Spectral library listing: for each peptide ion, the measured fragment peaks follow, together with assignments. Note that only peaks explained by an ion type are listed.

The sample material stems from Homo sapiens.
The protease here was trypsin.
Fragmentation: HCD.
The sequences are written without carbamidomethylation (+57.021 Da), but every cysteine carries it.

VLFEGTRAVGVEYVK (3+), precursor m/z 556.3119
* 102.055: 51 = imm E
* 120.081: 331 = imm F
* 129.103: 281 = y1-H2O
* 130.087: 210 = y1-NH3
* 136.076: 344 = imm Y
* 147.113: 408 = y1
* 157.097: 16 = VG internal
* 159.077: 24 = GT internal
* 185.165: 801 = a2
* 201.124: 256 = VE-CO internal
* 213.160: 316 = b2
* 229.118: 35 = VE internal
* 233.165: 57 = LF-CO internal
* 246.181: 134 = y2
* 249.124: 80 = FE-CO internal
* 261.159: 38 = LF internal
* 277.119: 57 = FE internal
* 409.245: 106 = y3
* 538.288: 50 = y4
* 589.831: 238 = y11++
* 645.344: 24 = y12-H2O++
* 654.352: 264 = y12++
* 694.374: 64 = y6
* 718.877: 33 = y13-H2O++
* 719.374: 33 = y13-NH3++
* 727.886: 999 = y13++
* 784.429: 265 = y14++
Confidence: secure

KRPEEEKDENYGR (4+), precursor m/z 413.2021
* 102.054: 191 = imm E
* 112.086: 61 = imm R-NH3
* 134.592: 62 = b2-NH3++
* 136.075: 596 = imm Y
* 158.092: 59 = y1-NH3
* 175.119: 142 = y1
* 198.106: 88 = y3++
* 215.115: 71 = y2-NH3
* 217.081: 48 = DE-CO internal
* 232.140: 999 = y2
* 245.077: 61 = DE internal
* 247.640: 94 = b4-NH3++
* 254.161: 37 = RP internal
* 268.176: 355 = b2-NH3
* 285.204: 36 = b2
* 312.162: 90 = b5-NH3++
* 376.684: 75 = b6-NH3++
* 378.176: 60 = y3-NH3
* 385.201: 66 = b6++
* 395.203: 974 = y3
* 408.944: 515 = p-NH3++++
* 409.194: 283 = p-NH3++++ isotope
* 455.867: 142 = y11+++
* 492.222: 61 = y4-NH3
* 494.278: 68 = b4-NH3
* 498.245: 172 = b8-NH3++
* 506.760: 58 = b8++
* 507.901: 335 = y12+++
* 509.248: 313 = y4
* 561.257: 79 = y9-H2O++
* 562.283: 40 = b9-H2O++
* 562.765: 321 = b9-NH3++
* 570.261: 65 = y9++
* 571.279: 231 = b9++
* 623.327: 52 = b5-NH3
* 625.775: 68 = y10-H2O++
* 628.309: 54 = b10++
* 634.785: 64 = y10++
* 638.301: 87 = y5
* 683.312: 96 = y11++
Confidence: secure